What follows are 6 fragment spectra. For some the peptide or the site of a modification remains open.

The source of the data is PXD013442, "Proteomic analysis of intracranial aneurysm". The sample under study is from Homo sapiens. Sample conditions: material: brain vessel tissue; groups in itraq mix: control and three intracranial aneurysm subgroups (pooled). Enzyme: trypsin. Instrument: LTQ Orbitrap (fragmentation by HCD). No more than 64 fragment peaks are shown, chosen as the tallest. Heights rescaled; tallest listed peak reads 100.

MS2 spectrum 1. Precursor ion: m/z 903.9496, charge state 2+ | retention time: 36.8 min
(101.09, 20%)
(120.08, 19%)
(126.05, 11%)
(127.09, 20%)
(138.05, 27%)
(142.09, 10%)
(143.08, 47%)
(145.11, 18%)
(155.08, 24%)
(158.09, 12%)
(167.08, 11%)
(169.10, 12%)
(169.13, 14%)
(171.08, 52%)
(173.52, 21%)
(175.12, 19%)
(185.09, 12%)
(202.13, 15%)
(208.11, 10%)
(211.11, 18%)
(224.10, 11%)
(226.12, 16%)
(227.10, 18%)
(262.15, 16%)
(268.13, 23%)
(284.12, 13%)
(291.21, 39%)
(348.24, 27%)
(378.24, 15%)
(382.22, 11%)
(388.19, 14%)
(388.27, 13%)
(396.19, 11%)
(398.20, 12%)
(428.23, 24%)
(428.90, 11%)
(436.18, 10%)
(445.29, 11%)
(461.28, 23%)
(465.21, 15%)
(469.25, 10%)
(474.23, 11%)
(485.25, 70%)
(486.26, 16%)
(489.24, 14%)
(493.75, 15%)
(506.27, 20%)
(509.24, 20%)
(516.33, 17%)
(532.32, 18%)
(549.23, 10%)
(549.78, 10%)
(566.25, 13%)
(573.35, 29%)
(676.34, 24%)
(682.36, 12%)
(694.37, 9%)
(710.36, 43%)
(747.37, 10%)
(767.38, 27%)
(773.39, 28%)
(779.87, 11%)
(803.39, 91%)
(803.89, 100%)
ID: [iTRAQ4plex]-GP[Oxidation]P[Oxidation]GPQGPP[Oxidation]GPP[Oxidation]GPSFR
ID confidence: 60%
Could also be: [iTRAQ4plex]-GPP[Oxidation]GP[Oxidation]QGPP[Oxidation]GPP[Oxidation]GPSFR (confidence 10%); something unlisted (confidence 30%)
The site of the modification is ambiguous.
Measured neutral mass: 1805.885 Da
Peak labels for the first candidate:
120.08	imm(F)
145.11	intact tag
158.09	y1-NH3
175.12	y1
202.13	b1
268.13	internal P[Oxidation]GP
284.12	internal P[Oxidation]P[Oxidation]G
396.19	internal P[Oxidation]GPQ
428.23	b3
485.25	b4
489.24	y4-NH3
506.27	y4
509.24	internal P[Oxidation]P[Oxidation]GPQ
566.25	internal P[Oxidation]P[Oxidation]GPQG
676.34	y6
682.36	a6
710.36	b6
767.38	b7
773.39	y7
803.39	y16^2
803.89	y16^2 M+1

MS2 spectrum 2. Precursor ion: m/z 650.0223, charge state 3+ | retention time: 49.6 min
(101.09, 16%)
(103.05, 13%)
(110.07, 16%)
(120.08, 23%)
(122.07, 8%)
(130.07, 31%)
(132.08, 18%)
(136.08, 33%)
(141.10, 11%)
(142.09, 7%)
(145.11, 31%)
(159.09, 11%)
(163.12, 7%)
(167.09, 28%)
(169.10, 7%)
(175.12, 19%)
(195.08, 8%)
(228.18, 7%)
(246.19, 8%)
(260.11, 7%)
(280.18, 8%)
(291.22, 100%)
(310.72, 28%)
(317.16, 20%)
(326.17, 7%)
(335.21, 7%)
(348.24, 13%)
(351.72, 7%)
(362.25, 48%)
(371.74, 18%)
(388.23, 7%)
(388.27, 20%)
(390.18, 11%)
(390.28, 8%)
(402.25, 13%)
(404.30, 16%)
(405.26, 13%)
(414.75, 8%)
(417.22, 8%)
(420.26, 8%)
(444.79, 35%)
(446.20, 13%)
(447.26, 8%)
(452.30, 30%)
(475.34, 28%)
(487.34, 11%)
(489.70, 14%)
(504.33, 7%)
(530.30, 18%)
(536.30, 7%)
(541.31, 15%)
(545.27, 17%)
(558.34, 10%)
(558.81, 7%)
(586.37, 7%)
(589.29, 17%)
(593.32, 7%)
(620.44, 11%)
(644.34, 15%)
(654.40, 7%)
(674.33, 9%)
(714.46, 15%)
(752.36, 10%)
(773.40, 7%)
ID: [iTRAQ4plex]-VWYVSNIDGTH[Carbamidomethyl]IAK[iTRAQ4plex]
ID confidence: 40%
Could also be: something unlisted (confidence 60%)
Measured neutral mass: 1947.045 Da
Peak labels:
110.07	imm(H)
136.08	imm(Y)
145.11	intact tag
159.09	imm(W)
291.22	y1
335.21	y4^2
362.25	y2
475.34	y3
593.32	b3
644.34	prec-NH3^3

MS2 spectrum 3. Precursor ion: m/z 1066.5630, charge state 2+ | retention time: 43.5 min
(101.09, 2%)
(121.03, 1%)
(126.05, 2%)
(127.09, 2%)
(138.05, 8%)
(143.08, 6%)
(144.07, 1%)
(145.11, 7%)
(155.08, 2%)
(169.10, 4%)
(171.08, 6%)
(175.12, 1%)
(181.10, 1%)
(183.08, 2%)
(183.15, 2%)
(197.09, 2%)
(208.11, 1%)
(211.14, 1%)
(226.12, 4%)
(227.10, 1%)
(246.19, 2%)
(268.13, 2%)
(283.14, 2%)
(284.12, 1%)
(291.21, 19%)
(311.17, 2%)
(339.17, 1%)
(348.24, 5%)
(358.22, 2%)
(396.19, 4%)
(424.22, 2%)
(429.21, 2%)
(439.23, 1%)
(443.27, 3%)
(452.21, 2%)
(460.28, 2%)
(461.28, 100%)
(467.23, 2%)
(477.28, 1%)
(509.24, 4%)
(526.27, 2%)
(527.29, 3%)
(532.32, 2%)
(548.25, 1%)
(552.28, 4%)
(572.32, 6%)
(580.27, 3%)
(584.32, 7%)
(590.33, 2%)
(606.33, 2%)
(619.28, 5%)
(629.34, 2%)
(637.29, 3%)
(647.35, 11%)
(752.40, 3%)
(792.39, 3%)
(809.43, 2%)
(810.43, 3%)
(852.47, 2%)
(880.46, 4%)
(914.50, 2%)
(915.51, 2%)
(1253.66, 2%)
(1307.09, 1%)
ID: [iTRAQ4plex]-VGP[Oxidation]P[Oxidation]GPAGAP[Oxidation]GPAGPLGEP[Oxidation]GK[iTRAQ4plex]
ID confidence: 65%
Could also be: something unlisted (confidence 35%)
Measured neutral mass: 2131.111 Da
Peak labels:
127.09	internal GP-CO
143.08	internal GP[Oxidation]-CO
145.11	intact tag
155.08	internal GP
169.10	internal PA
171.08	internal GP[Oxidation]
183.15	internal PL-CO
211.14	internal PL
226.12	internal GPA
227.10	internal P[Oxidation]P[Oxidation]
268.13	internal P[Oxidation]GP
283.14	internal GPAG
284.12	internal GP[Oxidation]P[Oxidation]
291.21	y1
339.17	internal P[Oxidation]GPA
348.24	y2
396.19	internal P[Oxidation]GPAG
443.27	y3-H2O
452.21	internal P[Oxidation]P[Oxidation]GPA
461.28	y3
467.23	internal P[Oxidation]GPAGA
509.24	internal P[Oxidation]P[Oxidation]GPAG
527.29	b4
572.32	y4-H2O
584.32	b5
590.33	y4
629.34	y5-H2O
647.35	y5
752.40	b7
809.43	b8
852.47	a9
880.46	b9
914.50	y8

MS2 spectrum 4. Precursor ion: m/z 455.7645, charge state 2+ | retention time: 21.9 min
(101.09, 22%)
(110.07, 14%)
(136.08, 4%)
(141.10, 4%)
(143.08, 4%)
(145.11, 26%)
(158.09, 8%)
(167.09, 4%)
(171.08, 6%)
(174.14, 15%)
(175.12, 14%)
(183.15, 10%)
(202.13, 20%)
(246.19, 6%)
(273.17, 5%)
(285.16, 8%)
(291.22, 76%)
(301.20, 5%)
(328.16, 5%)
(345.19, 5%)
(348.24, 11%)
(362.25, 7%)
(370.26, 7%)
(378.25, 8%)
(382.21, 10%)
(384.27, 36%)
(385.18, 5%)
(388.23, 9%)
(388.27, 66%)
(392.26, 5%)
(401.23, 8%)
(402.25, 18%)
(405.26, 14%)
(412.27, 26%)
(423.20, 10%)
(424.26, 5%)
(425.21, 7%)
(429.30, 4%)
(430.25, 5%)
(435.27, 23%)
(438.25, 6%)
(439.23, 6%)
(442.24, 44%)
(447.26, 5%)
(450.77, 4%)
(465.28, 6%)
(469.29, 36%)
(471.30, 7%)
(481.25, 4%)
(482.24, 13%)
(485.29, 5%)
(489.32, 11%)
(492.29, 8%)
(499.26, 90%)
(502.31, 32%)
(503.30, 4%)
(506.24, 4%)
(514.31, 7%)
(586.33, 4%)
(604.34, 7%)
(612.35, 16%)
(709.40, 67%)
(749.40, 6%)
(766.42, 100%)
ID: [iTRAQ4plex]-GPIGPP[Oxidation]GR
ID confidence: 75%
Could also be: something unlisted (confidence 25%)
Measured neutral mass: 909.514 Da
Peak labels:
145.11	intact tag
158.09	y1-NH3
174.14	a1
175.12	y1
202.13	b1
328.16	y3-NH3
345.19	y3
384.27	a3
412.27	b3
425.21	y4-NH3
442.24	y4
447.26	prec-NH3^2
469.29	b4
482.24	y5-NH3
499.26	y5
612.35	y6
709.40	y7

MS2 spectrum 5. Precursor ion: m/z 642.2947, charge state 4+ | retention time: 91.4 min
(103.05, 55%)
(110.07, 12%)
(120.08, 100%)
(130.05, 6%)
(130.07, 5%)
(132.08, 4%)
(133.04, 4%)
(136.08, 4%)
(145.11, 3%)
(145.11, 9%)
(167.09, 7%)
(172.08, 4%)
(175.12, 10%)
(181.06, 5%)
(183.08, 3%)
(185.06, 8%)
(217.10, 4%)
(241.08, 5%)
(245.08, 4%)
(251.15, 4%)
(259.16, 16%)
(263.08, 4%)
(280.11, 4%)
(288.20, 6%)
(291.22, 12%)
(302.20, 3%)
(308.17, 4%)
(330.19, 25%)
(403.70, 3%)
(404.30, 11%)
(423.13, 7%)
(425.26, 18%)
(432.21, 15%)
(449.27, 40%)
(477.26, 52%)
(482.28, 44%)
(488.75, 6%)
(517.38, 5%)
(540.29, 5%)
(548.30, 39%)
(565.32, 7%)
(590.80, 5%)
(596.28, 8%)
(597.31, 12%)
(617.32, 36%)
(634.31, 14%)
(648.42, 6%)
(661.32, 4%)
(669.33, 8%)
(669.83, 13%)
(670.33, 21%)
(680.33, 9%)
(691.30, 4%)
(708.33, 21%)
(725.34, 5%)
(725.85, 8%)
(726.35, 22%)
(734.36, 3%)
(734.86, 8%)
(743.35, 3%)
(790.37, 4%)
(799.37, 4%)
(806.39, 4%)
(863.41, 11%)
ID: [iTRAQ4plex]-NAFAC[Carbamidomethyl]FDEEASGFIH[Carbamidomethyl]EDHLR
ID confidence: 30%
Could also be: [iTRAQ4plex]-NAFAC[Carbamidomethyl]FDEEASGFIHEDH[Carbamidomethyl]LR (confidence 25%); [iTRAQ4plex]-NAFAC[Carbamidomethyl]FDEEASGFIHE[Carbamidomethyl]DHLR (confidence 15%); something unlisted (confidence 30%)
The site of the modification is ambiguous.
Measured neutral mass: 2565.150 Da
Peak labels for the first candidate:
110.07	imm(H)
120.08	imm(F)
133.04	imm(C(cam))
175.12	y1
245.08	internal DE
251.15	internal HL
259.16	b1
288.20	y2
302.20	a2
308.17	internal IH[Carbamidomethyl]
330.19	b2
423.13	internal C[Carbamidomethyl]FD
425.26	y3
432.21	y6^2
449.27	a3
477.26	b3
488.75	y7^2
540.29	y4
548.30	b4
590.80	y9^2
634.31	y10^2
661.32	y11-NH3^2
669.33	y5
669.83	y11^2
670.33	y11^2 M+1
680.33	a5
691.30	b5-NH3
708.33	b5
725.34	y12-H2O^2
725.85	y12-NH3^2
734.36	y12^2
790.37	y13-NH3^2
863.41	y6

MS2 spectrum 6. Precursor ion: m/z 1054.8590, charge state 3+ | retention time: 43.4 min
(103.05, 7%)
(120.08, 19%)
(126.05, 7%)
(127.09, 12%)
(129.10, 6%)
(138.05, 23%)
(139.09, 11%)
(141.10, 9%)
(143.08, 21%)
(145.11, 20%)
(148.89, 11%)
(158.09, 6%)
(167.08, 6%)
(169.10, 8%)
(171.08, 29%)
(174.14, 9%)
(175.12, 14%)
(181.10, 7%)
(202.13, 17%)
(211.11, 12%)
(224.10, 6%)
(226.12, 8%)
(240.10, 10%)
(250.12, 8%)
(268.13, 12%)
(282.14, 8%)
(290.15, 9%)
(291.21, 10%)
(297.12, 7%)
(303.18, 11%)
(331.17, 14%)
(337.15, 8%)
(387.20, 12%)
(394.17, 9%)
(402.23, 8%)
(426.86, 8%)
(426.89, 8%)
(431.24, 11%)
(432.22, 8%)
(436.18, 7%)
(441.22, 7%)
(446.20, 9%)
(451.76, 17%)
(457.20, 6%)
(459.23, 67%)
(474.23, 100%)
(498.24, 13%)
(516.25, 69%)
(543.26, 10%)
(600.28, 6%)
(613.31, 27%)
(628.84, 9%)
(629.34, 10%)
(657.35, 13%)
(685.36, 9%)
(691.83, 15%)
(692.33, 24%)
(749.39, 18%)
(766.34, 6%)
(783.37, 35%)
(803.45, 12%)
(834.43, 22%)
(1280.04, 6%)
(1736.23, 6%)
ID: [iTRAQ4plex]-GEQGPP[Oxidation]GPP[Oxidation]GFQGLP[Oxidation]GPSGPAGEVGK[iTRAQ4plex]P[Oxidation]GER
ID confidence: 70%
Could also be: something unlisted (confidence 30%)
Measured neutral mass: 3161.555 Da
Peak labels:
120.08	imm(F)
141.10	internal PA-CO
143.08	internal P[Oxidation]G-CO
145.11	intact tag
158.09	y1-NH3
169.10	internal PA
171.08	internal P[Oxidation]G
174.14	a1
175.12	y1
181.10	y3^2
202.13	b1
211.11	internal PP[Oxidation]
226.12	internal GPA
268.13	internal GPP[Oxidation]
303.18	a2
331.17	b2
402.23	y6^2
431.24	a3
441.22	b3-H2O
446.20	internal P[Oxidation]GFQ
451.76	y7^2
457.20	y4-NH3
459.23	b3
474.23	y4
498.24	b4-H2O
516.25	b4
543.26	internal PP[Oxidation]GFQ
600.28	internal PP[Oxidation]GFQG
613.31	b5
628.84	y11^2
629.34	y11^2 M+1
657.35	y12^2
749.39	y14^2
783.37	b7
803.45	y6
834.43	y16^2